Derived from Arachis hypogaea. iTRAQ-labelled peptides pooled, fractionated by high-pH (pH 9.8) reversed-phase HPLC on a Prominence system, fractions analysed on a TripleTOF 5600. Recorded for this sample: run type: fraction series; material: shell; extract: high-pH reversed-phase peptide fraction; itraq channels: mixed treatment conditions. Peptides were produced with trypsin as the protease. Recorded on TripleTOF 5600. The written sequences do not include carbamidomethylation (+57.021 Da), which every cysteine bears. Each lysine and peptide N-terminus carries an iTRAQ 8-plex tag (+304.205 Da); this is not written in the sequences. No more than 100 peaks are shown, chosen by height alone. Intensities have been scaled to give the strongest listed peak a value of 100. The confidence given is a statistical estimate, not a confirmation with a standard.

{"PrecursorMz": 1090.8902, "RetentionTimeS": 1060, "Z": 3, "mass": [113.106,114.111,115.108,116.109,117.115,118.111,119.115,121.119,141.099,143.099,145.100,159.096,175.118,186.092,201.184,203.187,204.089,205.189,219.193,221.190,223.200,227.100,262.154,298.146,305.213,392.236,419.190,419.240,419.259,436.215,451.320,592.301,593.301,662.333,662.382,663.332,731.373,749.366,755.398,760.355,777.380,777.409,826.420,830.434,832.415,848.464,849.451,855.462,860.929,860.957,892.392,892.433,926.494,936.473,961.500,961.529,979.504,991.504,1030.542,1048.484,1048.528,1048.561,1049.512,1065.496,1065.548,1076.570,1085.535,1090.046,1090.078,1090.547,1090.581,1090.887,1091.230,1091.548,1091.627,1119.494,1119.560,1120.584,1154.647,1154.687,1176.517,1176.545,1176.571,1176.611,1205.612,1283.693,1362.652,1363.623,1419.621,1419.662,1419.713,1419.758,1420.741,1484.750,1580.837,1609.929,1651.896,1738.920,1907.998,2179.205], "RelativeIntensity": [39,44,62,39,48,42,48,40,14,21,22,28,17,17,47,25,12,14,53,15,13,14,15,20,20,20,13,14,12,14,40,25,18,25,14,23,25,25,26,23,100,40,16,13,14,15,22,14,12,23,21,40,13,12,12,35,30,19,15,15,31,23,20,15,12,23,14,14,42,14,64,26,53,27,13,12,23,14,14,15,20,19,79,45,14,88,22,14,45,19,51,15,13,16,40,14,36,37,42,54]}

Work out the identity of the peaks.
113.106 = reporter ion, 114.111 = reporter ion, 115.108 = reporter ion, 116.109 = reporter ion, 117.115 = reporter ion, 118.111 = reporter ion, 119.115 = reporter ion, 121.119 = reporter ion, 175.118 = y1, 262.154 = y2, 305.213 = tag ion, 419.190 = y4-NH3, 436.215 = y4, 592.301 = y6, 593.301 = y6 M+1, 755.398 = b8(2+), 760.355 = y8-NH3, 777.380 = y8, 860.957 = b11-H2O(2+), 926.494 = b12(2+), 1048.484 = y11, 1076.570 = b15(2+), 1090.887 = precursor(3+), 1091.230 = precursor(3+) M+1, 1119.560 = y12, 1154.647 = b5, 1176.571 = y13, 1283.693 = b6, 1362.652 = y14, 1419.662 = y15, 1580.837 = b9, 1651.896 = b10, 1738.920 = b11

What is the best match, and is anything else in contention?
{"SSNKEEPEAASLGWGAGVDNAGVSSSR": "high"}